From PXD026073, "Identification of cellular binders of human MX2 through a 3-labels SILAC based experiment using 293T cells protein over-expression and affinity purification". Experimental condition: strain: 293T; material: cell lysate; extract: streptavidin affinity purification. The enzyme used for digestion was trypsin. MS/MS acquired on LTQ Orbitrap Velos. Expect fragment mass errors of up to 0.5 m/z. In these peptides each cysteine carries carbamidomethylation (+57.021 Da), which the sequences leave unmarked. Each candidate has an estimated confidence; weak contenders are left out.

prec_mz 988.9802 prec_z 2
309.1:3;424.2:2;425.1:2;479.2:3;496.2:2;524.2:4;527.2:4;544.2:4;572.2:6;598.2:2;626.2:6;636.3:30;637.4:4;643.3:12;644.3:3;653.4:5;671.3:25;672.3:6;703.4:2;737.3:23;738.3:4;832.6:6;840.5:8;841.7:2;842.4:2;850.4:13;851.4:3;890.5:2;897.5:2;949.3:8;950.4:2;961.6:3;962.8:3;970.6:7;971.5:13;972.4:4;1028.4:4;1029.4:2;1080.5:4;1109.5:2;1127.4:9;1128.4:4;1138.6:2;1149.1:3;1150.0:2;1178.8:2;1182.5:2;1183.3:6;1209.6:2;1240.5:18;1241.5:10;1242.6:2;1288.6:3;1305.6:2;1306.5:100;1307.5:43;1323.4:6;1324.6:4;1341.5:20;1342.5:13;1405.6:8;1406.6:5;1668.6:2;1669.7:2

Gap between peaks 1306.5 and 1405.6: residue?
The difference is 99.1, which corresponds to valine (V), residue mass 99.1.

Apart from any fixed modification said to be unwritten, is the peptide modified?
Yes, this peptide has a heavy SILAC label on R17.

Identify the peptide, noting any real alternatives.
FFGGYVPEMVLTPDDQR[Label:13C(6)]
How sure: 0.99
Alternative assignments: none in contention

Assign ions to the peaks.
[(309.1, "y2"), (424.2, "y3"), (636.3, "y5"), (737.3, "y6"), (850.4, "y7"), (949.3, "y8"), (1080.5, "y9"), (1306.5, "y11"), (1405.6, "y12"), (572.2, "b5"), (671.3, "b6"), (897.5, "b8"), (1028.4, "b9"), (1127.4, "b10"), (1240.5, "b11"), (1341.5, "b12"), (1668.6, "b15"), (1288.6, "y11-H2O"), (1109.5, "b10-H2O"), (544.2, "a5"), (643.3, "a6"), (637.4, "y5 M+1"), (672.3, "b6 M+1"), (738.3, "y6 M+1"), (851.4, "y7 M+1"), (950.4, "y8 M+1"), (1029.4, "b9 M+1"), (1128.4, "b10 M+1"), (1241.5, "b11 M+1"), (1307.5, "y11 M+1"), (1342.5, "b12 M+1"), (1406.6, "y12 M+1"), (1669.7, "b15 M+1")]

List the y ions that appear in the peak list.
y2, y3, y5, y6, y7, y8, y9, y11 and y12.

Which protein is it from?
Methionine--tRNA ligase, cytoplasmic (MARS1, P56192), residues 664 to 680.

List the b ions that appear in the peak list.
b5, b6, b8, b9, b10, b11, b12 and b15.